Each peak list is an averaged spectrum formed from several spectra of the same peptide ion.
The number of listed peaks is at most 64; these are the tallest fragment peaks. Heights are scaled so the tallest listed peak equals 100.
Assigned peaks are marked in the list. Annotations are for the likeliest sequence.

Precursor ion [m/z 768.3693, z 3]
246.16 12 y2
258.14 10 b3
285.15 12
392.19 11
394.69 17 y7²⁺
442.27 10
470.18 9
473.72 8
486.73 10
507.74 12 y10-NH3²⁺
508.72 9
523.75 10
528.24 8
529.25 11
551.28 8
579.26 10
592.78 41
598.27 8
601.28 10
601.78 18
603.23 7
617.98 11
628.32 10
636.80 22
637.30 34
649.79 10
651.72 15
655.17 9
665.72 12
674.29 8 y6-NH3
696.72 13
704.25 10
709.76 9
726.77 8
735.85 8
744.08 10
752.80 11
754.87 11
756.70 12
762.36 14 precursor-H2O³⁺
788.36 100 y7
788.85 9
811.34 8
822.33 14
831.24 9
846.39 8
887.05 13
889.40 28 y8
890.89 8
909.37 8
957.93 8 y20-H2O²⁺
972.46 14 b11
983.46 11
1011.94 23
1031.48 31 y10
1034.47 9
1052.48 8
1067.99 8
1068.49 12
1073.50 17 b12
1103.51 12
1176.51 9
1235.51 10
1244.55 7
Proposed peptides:
1) VTGITDGAAEGTQAAATPDVC[Carbamidomethyl]AAR	highly likely
Mods: carbamidomethylation on C21
Chemical formula: C93H155N29O37S
Matched intensity: 31%

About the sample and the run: Species: Zea mays. Tandem mass spectra were obtained by CID.